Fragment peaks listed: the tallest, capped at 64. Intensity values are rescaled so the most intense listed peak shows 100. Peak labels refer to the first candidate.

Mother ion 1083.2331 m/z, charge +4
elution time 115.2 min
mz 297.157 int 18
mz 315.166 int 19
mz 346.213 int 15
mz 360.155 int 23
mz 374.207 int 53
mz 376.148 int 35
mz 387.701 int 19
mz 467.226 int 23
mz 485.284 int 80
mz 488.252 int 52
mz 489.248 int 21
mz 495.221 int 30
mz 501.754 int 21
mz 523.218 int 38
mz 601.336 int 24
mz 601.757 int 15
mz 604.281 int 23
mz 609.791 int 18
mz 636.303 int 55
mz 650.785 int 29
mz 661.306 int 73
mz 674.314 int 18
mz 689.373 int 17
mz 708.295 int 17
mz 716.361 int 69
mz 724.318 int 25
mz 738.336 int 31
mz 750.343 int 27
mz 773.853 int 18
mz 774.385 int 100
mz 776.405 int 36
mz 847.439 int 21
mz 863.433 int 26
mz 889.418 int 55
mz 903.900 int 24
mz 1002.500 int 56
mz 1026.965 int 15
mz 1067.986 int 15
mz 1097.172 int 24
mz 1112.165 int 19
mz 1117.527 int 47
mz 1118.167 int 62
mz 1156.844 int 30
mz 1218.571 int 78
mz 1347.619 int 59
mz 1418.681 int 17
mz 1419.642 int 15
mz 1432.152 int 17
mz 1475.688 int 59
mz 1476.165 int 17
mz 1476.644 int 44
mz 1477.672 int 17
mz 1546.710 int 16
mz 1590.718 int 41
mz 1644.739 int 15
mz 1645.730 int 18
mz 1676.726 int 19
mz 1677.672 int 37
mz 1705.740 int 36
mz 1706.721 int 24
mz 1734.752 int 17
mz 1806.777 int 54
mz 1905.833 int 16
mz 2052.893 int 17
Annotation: 774.385 is y6 | 1218.571 is y10 | 661.306 is y5 | 716.361 is internal PYINID | 1118.167 is y30(3+) | 1347.619 is y11 | 1475.688 is y13 | 1002.500 is y8 | 889.418 is y7 | 636.303 is b5 | 1806.777 is y16 | 374.207 is internal PYI | 488.252 is internal PYIN | 1117.527 is y9 | 1590.718 is y14 | 523.218 is b4 | 1705.740 is y15 | 376.148 is internal DPY | 738.336 is y13(2+) | 495.221 is a4 | 750.343 is b6 | 863.433 is b7 | 601.336 is internal PYINI | 903.900 is y16(2+) | 360.155 is b3 | 604.281 is y4 | 467.226 is y3 | 501.754 is y8(2+) | 1676.726 is y30(2+) | 387.701 is y6(2+) | 674.314 is y11(2+) | 609.791 is y10(2+) | 2052.893 is y18 | 1432.152 is y25(2+) | 1418.681 is y12 | 1905.833 is y17 | 1546.710 is b14-H2O | 346.213 is internal VFV | 1026.965 is y18(2+) | 1644.739 is y30-CH4SO(2+) | 1419.642 is b25-NH3(2+) | 1067.986 is y19-NH3(2+)
Leading candidate: FDPYINIDPGTM(ox)SPYQHGEVFVTDDGAETDLDLGHYER
Confidence: probable, 95%
Modified residues: oxidation on M12; Chemical formula: C191H273N47O67S; Explained intensity: 73%; Cleavages seen: 23 of 37; Protein match: CTP synthase (pyrG, Q97S93); Precursor neutral mass: 4328.903 Da; Residues whose order the peaks leave open: F1-P3, P9-S13, P14-V20, Y36-R38

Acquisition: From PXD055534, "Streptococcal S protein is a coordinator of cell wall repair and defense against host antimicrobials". Source organism: Streptococcus pneumoniae D39. The study examines how the conserved streptococcal S protein (Ess) coordinates cell wall repair and modification in Streptococcus pneumoniae. Proteins interacting with the S protein were identified by GFP-Trap pull-down of a GFP-Ess fusion strain compared with a strain expressing GFP alone as a negative control, followed by LC-MS/MS. Sample conditions: strain: D39; material: cell lysate; medium: C+Y medium; time: exponential phase (OD600 0.2); extract: GFP-Trap pull-down. Digestion enzyme: trypsin. MS instrument: Orbitrap Exploris 480.